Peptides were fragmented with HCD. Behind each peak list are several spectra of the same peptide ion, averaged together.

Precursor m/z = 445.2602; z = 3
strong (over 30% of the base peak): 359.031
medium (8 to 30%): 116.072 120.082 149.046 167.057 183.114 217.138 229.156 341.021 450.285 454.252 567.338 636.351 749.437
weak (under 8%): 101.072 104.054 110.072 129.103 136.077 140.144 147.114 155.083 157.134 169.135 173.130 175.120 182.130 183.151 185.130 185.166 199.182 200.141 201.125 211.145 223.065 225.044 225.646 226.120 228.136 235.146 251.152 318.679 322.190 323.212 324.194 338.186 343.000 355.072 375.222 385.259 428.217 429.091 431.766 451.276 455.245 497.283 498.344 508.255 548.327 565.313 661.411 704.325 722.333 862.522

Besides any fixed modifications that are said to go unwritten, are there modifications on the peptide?
The answer is no.

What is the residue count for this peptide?
11 residues long.

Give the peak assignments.
y1 at 147.114, y3 at 450.285, y3++ at 225.646, y4 at 565.313, y5 at 636.351, y5++ at 318.679, y6 at 749.437, y6++ at 375.222, y7 at 862.522, y7++ at 431.766, y8++ at 497.283, b2 at 228.136, y1-H2O at 129.103, b3-H2O at 323.212, b3-NH3 at 324.194, b4-H2O at 454.252, b5-H2O at 567.338, a1 at 101.072, a2 at 200.141, imm. M at 104.054, imm. F at 120.082

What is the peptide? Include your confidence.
{"QVLMLIADFRK": 0.99}

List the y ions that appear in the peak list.
y1, y3, y4, y5, y6, y7 and y8.

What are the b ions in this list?
b2.

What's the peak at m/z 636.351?
m/z 636.351 corresponds to y5, i.e. the last 5 residues (ADFRK), charge 1+.